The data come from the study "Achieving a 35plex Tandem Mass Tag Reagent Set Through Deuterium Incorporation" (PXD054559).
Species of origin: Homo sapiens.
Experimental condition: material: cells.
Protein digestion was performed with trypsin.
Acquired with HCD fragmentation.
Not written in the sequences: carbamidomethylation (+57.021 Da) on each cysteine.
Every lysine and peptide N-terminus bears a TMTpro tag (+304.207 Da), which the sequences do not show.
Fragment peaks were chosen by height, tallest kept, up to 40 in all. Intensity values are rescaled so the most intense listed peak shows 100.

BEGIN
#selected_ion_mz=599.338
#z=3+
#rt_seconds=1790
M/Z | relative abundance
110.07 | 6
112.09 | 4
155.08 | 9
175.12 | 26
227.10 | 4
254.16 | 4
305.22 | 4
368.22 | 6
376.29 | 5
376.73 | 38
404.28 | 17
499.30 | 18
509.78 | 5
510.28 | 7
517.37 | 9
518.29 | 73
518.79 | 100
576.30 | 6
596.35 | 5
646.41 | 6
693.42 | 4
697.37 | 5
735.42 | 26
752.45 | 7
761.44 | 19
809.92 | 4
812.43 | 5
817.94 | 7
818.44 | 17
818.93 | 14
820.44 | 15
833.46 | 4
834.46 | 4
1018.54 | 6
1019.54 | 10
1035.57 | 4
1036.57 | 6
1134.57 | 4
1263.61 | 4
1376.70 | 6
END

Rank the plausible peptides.
VIEDGPEPRPNLR (confidence 99%)

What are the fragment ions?
R-NH3 immonium (112.09), int. GP (155.08), y1 (175.12), int. PE (227.10), int. PR (254.16), tag ion (305.22), y6-NH3++ (368.22), a1 (376.29), y6++ (376.73), b1 (404.28), y4 (499.30), y9-NH3++ (509.78), y9-NH3++ M+1 (510.28), b2 (517.37), y9++ (518.29), b3 (646.41), y6-NH3 (735.42), y6 (752.45), b4 (761.44), y9-NH3 (1018.54), y9 (1035.57)

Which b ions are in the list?
b1, b2, b3 and b4.

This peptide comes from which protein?
RNA helicase aquarius (AQR, O60306), residues 607 to 619.